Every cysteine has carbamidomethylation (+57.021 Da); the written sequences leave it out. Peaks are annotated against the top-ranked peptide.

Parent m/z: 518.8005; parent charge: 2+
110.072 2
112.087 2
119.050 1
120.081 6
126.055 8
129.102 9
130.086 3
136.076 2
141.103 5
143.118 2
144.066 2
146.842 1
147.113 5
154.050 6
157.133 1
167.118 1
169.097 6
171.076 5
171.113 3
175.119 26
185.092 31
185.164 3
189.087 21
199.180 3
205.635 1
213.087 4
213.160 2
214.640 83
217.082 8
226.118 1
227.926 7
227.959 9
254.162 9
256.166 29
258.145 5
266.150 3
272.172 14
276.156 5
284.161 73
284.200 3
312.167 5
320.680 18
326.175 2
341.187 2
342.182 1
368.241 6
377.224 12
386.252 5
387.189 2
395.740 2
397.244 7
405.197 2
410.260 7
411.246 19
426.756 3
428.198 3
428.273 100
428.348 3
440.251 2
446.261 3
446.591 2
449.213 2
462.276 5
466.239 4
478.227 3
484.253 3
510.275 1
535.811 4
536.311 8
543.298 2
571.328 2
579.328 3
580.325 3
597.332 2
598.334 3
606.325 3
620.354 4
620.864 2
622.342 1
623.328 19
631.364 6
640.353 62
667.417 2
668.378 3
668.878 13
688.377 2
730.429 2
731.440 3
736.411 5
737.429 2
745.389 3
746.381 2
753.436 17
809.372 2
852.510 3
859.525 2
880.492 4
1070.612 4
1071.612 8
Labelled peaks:
mz,ion
175.12,y1
428.27,y3
543.30,y4
640.35,y5
320.68,y5++
753.44,y6
377.22,y6++
852.51,y7
426.76,y7++
462.28,y8++
185.09,b2
284.16,b3
397.24,b4
410.26,y3-H2O
411.25,y3-NH3
622.34,y5-H2O
623.33,y5-NH3
312.17,y5-NH3++
736.41,y6-NH3
266.15,b3-H2O
256.17,a3
143.12,AV-CO internal
171.11,AV internal
185.16,VI-CO internal
213.09,PD internal
213.16,VI internal
254.16,PR internal
466.24,PDPR internal
112.09,immonium R-NH3
First choice: (+42.01)-AAVIPDPRR (confident, 99%)
Mods: acetylation on the N-terminus | Elemental formula: C45H77N15O13 | Calculated mass: 1035.5825 Da | Intensity explained: 57% | Backbone bonds with an ion: 7 of 8 | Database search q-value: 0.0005 | Stretches of unproven order: P7-R8

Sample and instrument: Organisms in this study: Mus musculus and Heterocephalus glaber. Peptides were produced with trypsin as the protease. The measurements used Orbitrap Exploris 480 as the mass spectrometer and HCD for fragmentation.